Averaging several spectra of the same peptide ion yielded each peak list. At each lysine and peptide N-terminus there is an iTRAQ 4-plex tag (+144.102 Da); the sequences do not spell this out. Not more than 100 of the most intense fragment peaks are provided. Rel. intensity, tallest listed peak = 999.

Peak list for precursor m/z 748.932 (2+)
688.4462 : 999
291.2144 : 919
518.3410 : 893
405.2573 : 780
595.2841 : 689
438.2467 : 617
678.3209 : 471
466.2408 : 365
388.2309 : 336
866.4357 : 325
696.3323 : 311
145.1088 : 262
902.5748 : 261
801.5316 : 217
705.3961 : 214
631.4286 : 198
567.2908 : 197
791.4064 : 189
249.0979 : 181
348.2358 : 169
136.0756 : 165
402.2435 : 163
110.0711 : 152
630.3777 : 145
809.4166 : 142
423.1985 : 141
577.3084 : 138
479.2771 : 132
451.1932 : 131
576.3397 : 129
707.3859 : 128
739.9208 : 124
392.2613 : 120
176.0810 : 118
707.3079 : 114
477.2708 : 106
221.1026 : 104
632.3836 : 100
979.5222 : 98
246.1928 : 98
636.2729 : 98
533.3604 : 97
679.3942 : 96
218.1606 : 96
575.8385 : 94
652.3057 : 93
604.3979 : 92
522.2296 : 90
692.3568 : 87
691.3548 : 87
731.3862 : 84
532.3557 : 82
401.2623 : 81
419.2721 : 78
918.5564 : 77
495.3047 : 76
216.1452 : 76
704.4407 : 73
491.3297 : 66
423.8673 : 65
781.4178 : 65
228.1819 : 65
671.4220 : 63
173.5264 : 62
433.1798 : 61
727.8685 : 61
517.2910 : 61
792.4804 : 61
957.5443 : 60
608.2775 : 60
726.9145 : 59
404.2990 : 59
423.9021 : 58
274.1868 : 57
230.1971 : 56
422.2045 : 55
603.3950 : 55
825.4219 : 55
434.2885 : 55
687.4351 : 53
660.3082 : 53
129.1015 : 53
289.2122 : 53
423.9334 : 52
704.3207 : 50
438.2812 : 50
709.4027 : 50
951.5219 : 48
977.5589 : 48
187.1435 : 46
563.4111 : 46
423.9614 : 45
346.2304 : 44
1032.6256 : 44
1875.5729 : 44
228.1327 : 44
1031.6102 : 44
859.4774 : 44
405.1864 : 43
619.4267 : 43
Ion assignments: 291.2144 y1+ +K, 405.2573 y2+ +N, 518.3410 y3+ +I, 631.4286 y4+ +I, 688.4462 y5+ +G, 801.5316 y6+ +I, 902.5748 y7+ +T, 1031.6102 y8+ +E, 466.2408 b3+ +TGY, 595.2841 b4+ +E, 696.3323 b5+ +T, 809.4166 b6+ +I, 866.4357 b7+ +G, 979.5222 b8+ +I, 274.1868 y1-NH3+, 388.2309 y2-NH3+, 671.4220 y5-NH3+, 678.3209 b5-H2O+, 791.4064 b6-H2O+, 218.1606 a1+, 438.2467 a3+, 567.2908 a4+, 781.4178 a6+, 951.5219 a8+, 739.9208 parent-H2O++, 228.1327 internal IN, 136.0756 immonium Y, 145.1088 cleaved tag, 1032.6256 y8+ 13C
Possible peptides:
1. TGYETIGIINK (99%)
Modifications: only the fixed ones | Elemental formula: C62[13C]6H113N15[15N]2O20 | Theoretical neutral mass: 1495.8490 Da | Order not fixed by the main ion series: T1-Y3

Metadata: The sample was sourced from Plasmodium falciparum. MS/MS fragmentation: HCD.